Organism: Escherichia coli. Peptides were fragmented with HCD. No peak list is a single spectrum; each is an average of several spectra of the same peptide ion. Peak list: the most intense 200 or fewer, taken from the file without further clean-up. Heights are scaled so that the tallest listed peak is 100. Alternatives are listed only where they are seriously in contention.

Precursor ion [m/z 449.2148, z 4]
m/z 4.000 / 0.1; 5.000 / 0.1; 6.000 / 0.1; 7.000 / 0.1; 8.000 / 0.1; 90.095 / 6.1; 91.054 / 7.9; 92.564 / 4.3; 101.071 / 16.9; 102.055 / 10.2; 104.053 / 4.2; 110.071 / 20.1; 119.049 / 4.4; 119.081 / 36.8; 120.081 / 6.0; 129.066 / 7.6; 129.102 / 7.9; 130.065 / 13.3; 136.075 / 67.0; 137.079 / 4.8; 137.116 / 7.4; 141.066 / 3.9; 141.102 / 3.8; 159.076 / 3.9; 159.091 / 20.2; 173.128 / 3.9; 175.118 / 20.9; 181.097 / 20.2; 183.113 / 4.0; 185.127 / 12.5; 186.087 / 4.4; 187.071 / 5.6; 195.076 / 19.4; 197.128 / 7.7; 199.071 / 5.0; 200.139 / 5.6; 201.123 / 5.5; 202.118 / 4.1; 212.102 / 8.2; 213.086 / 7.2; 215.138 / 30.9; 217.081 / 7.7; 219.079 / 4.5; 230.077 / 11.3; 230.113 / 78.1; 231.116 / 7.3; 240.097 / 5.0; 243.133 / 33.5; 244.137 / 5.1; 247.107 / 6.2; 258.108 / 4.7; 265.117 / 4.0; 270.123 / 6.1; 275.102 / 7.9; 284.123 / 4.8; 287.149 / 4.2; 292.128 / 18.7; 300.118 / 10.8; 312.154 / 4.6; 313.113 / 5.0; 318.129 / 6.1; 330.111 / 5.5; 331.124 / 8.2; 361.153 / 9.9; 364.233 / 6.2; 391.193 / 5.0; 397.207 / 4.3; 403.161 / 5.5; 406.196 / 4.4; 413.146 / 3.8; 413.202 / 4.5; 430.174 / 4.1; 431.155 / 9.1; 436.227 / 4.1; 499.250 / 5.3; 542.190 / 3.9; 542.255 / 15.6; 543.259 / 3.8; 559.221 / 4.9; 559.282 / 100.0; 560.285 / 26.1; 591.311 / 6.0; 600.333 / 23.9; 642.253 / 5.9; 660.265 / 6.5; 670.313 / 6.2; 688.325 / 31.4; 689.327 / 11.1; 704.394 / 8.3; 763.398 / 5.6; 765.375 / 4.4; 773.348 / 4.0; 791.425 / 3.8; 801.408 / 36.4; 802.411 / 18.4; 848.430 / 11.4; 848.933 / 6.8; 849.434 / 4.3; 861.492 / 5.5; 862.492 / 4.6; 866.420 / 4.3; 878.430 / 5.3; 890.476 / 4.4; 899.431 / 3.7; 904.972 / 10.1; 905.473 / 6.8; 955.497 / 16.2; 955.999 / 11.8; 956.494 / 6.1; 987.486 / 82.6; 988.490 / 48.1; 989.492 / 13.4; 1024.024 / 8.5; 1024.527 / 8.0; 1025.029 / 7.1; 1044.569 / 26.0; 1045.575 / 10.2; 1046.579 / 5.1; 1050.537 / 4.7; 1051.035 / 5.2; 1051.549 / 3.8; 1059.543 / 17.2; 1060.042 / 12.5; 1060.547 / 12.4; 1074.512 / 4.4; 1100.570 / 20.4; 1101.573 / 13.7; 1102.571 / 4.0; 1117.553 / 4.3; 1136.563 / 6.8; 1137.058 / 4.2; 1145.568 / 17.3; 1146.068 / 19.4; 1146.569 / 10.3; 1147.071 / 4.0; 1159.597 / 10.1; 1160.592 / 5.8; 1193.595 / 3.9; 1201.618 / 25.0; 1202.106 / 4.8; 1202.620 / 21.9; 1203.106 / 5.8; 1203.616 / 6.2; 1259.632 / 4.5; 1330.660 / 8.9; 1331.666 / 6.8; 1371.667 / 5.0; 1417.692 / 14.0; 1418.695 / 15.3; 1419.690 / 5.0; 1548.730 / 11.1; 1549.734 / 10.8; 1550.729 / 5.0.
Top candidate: TQMSETIW(ox)LEPASER 95% / TQM(ox)SETIWLEPASER 5%
Modifications: oxidation on W8
Formula: C76H120N20O28S
Monoisotopic mass: 1792.8302 Da
Organism: Escherichia coli
Interpreted peaks for the leading candidate: imm(Q) at 101.071 | imm(E) at 102.055 | imm(M) at 104.053 | imm(W) at 159.091 | y1 at 175.118 | a2 at 202.118 | b2-H2O at 212.102 | b2-NH3 at 213.086 | b2 at 230.113 | b2 13C at 231.116 | internal SET-H2O at 300.118 | internal SET at 318.129 | b3 at 361.153 | y3 at 391.193 | b4-H2O at 430.174 | b4-NH3 at 431.155 | y5-NH3 at 542.255 | y5-NH3 13C at 543.259 | b5-H2O at 559.221 | y5 at 559.282 | y5 13C at 560.285 | b6-H2O at 660.265 | y6-H2O at 670.313 | y6 at 688.325 | y6 13C at 689.327 | b7-H2O at 773.348 | y7 at 801.408 | y7 13C at 802.411